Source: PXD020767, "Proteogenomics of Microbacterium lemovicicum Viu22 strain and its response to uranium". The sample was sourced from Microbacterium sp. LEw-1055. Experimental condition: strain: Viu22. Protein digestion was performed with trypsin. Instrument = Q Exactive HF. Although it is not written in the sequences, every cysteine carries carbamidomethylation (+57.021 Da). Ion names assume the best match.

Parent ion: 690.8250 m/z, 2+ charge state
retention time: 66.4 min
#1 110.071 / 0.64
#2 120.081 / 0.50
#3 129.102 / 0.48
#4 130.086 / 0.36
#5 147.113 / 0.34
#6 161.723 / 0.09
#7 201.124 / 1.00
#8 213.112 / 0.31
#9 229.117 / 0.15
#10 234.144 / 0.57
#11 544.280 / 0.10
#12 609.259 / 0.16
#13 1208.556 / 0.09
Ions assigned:
147.113,y1 +K
234.144,y2 +S
544.280,y4 +YF
229.117,b2 +DL
609.259,b6
129.102,y1-H2O
130.086,y1-NH3
201.124,a2
110.071,imm H
120.081,imm F
ID: DLDGAHIDYFSK
Match probability: 0.90
Modified residues: none; Chemical formula: C62H89N15O21; Monoisotopic mass: 1379.6357 Da; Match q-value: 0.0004; Measured neutral mass: 1379.635 Da; Order taken from the database: D1-L2, D3-H6, I7-D8, Y9-F10